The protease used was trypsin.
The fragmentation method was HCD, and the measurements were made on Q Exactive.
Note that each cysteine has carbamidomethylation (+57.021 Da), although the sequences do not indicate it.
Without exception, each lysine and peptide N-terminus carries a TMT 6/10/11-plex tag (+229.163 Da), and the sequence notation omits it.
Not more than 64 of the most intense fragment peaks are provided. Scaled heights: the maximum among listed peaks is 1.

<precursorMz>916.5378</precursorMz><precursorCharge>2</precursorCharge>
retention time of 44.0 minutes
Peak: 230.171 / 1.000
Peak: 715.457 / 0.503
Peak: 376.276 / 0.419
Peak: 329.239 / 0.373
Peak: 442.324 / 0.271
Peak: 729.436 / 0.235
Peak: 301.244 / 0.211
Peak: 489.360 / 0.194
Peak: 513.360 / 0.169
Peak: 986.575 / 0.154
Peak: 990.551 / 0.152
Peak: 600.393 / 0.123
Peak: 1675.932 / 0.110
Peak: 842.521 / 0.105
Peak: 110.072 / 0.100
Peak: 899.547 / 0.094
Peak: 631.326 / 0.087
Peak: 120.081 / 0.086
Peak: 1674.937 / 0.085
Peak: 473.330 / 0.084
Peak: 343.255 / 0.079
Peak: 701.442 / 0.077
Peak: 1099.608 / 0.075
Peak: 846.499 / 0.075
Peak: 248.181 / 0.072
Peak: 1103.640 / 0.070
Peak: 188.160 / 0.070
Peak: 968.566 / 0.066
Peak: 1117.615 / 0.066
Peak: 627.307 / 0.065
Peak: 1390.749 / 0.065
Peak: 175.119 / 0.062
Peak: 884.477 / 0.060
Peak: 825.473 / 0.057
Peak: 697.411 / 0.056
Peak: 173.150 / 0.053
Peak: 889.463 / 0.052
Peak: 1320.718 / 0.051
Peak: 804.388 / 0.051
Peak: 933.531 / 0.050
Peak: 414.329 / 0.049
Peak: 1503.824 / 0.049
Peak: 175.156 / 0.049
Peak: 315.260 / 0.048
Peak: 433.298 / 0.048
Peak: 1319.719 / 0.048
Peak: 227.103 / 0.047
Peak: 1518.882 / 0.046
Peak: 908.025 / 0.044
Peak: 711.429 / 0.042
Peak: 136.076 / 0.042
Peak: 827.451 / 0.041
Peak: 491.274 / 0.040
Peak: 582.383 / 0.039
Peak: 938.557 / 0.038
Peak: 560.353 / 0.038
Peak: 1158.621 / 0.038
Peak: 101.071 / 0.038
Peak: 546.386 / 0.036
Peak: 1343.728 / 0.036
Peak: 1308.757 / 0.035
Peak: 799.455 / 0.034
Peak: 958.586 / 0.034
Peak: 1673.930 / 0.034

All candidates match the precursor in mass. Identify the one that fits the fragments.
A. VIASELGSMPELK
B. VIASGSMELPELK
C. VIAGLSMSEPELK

Answer: A (VIASELGSMPELK).

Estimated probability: 99%
Ions assigned: 227.10: int. PE, 230.17: tag ion, 301.24: a1, 329.24: b1, 376.28: y1, 414.33: a2, 442.32: b2, 489.36: y2, 513.36: b3, 582.38: b4-H2O, 600.39: b4, 701.44: a5, 711.43: b5-H2O, 715.46: y4, 729.44: b5, 842.52: b6, 846.50: y5, 899.55: b7, 908.03: precursor-NH3++, 933.53: y6, 968.57: b8-H2O, 986.58: b8, 990.55: y7, 1099.61: b9-H2O, 1103.64: y8, 1117.62: b9, 1319.72: y10, 1320.72: y10 iso1, 1390.75: y11, 1503.82: y12